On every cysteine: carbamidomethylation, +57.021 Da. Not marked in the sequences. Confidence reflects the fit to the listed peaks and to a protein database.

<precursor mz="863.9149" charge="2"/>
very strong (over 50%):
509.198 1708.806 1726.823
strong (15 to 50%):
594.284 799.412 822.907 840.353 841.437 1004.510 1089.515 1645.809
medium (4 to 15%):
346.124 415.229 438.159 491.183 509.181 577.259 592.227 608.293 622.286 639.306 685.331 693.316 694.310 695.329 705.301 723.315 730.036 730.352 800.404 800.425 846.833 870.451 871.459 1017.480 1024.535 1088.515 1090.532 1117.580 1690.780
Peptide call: QPDNAIAM(ox)APWTGNPK
Match confidence: 90%
PTMs: oxidation on M8 | Theoretical neutral mass: 1725.8145 Da | Error: +0.5 ppm | Cleavages seen: 5 of 15 | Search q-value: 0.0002 | Protein: Mitochondrial import inner membrane translocase subunit tim50 (tim50, O13636) | Precursor neutral mass: 1725.815 Da | Residues the ladder does not order: Q1-I6, P10-T12, G13-K16
Peaks accounted for: 415.229 [y4] | 438.159 [b4-NH3] | 509.198 [b5-NH3] | 622.286 [b6-NH3] | 639.306 [b6] | 685.331 [y6-NH3] | 693.316 [b7-NH3] | 799.412 [y7] | 840.353 [b8-NH3] | 870.451 [y8] | 871.459 [y8 13C] | 1017.480 [y9] | 1088.515 [y10] | 1089.515 [y10 13C] | 1726.823 [p]
Likely interfering peptide: TEDTYLYPANSPEVK/2 at m/z 863.91, with 346.124 [b3] | 723.315 [b6] | 841.437 [y8] | 1004.510 [y9] | 1117.580 [y10]

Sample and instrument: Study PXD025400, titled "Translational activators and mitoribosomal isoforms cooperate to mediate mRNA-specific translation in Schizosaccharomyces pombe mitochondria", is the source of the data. The sample analysed here came from Schizosaccharomyces pombe 927. Sample details: material: mitochondria; extract: anti-cMyc immunoprecipitate. Proteins were subjected to digestion with trypsin. Instrument used: timsTOF Pro.